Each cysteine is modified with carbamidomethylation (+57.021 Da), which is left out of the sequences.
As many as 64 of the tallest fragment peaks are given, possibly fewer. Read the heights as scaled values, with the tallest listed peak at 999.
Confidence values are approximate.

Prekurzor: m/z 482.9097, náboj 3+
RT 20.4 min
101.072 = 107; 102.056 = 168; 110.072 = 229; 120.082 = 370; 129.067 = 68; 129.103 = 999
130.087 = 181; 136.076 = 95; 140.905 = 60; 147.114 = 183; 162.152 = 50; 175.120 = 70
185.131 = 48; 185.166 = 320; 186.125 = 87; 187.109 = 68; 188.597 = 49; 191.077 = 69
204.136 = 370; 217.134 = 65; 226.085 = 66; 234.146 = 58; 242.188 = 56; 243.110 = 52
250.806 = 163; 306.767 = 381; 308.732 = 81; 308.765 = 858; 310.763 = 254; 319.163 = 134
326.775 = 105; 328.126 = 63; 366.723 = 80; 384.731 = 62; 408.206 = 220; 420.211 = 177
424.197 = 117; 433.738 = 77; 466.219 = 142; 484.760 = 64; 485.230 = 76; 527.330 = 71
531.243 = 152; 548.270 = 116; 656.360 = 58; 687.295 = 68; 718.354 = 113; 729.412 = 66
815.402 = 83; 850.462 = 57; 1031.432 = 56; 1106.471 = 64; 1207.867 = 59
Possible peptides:
1) VLKDAENEQTDGK [secure]
Theoretical neutral mass: 1445.6998 Da | Mass error: +5.2 ppm | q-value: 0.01 | Protein's organism: Candida albicans | Precursor neutral mass: 1445.707 Da
Ions assigned: Imm-Q at 101.072; Imm-E at 102.056; y1-H2O at 129.103; y1-NH3 at 130.087; y1 at 147.114; a2 at 185.166; y2-H2O at 186.125; y2-NH3 at 187.109; y2 at 204.136; y3 at 319.163; y4 at 420.211; y5-NH3 at 531.243; y5 at 548.270; b6 at 656.360; y10 at 1106.471

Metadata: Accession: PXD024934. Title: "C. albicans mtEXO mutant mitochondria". Derived from Candida albicans. Recorded for this sample: material: isolated mitochondria; extract: FASP trypsin digest. Proteins were proteolysed with trypsin. Precursors were fragmented using HCD; instrument: LTQ Orbitrap Elite.